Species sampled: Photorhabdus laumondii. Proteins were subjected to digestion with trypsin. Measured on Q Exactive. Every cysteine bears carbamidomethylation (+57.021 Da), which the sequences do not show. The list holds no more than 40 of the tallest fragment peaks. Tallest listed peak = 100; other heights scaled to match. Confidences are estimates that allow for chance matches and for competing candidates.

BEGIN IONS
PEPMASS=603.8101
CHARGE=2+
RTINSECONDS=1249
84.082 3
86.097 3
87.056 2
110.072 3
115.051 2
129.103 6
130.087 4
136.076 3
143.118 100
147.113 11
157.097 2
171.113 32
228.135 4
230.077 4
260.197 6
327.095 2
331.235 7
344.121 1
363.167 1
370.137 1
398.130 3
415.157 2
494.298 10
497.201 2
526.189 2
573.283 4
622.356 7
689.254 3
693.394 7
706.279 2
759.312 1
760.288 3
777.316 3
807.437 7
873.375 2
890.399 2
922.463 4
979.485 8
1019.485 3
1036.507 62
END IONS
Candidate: AVGGDNAQYALK, high, 99%
Chemical formula: C52H83N15O18
Precursor error: +1.3 ppm
Matched intensity: 90%
Cleavages seen: 10 of 11
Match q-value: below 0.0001
Protein match: Signal peptide peptidase SppA (sppA, A0A6L9JET4)
Stretches of unproven order: A1-V2
Fragment ions:
84.08 imm. K-NH3
86.10 imm. L/I
87.06 imm. N
115.05 GG internal
129.10 y1-H2O
130.09 y1-NH3
136.08 imm. Y
143.12 a2
147.11 y1
157.10 VG internal
171.11 b2
228.14 b3
230.08 DN internal
260.20 y2
331.24 y3
344.12 GGDN internal
363.17 AQY internal
494.30 y4
497.20 b6-NH3
622.36 y5
693.39 y6
807.44 y7
922.46 y8
979.49 y9
1019.49 y10-NH3
1036.51 y10